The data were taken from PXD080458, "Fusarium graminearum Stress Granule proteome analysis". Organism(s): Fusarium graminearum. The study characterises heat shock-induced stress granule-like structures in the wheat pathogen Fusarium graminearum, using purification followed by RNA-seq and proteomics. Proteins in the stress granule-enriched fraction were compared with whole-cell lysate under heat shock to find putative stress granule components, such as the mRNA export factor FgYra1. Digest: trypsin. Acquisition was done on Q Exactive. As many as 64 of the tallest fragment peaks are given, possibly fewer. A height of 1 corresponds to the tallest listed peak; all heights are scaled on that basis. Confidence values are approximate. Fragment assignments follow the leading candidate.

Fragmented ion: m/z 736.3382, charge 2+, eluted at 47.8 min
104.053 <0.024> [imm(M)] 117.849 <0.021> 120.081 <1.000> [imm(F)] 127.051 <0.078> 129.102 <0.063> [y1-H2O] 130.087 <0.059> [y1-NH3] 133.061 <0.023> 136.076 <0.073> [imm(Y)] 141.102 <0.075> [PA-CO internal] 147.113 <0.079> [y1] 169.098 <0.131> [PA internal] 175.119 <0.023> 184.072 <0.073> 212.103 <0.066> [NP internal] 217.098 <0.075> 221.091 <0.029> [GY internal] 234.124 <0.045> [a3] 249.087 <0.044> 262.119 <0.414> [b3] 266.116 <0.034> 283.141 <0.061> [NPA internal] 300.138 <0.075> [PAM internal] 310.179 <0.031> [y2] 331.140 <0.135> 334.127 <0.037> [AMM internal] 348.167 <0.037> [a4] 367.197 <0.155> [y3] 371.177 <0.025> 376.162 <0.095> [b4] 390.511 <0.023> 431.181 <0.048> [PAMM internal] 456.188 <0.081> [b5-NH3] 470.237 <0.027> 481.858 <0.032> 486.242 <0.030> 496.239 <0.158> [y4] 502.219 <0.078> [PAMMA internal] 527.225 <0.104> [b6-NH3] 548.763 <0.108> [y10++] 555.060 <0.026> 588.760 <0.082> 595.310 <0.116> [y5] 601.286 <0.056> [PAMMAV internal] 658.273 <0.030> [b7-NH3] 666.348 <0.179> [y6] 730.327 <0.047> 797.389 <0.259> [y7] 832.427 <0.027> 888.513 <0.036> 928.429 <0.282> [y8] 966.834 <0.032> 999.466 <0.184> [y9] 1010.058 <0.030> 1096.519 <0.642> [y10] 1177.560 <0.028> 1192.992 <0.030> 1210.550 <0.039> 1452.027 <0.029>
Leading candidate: GGFNPAMMAVEGYK
Certainty: almost certain, 99%
Alternatives: -
Modifications: none | Formula: C65H98N16O19S2 | Theoretical neutral mass: 1470.6636 Da | Cleavages seen: 11 of 13 | Observed mass: 1470.662 Da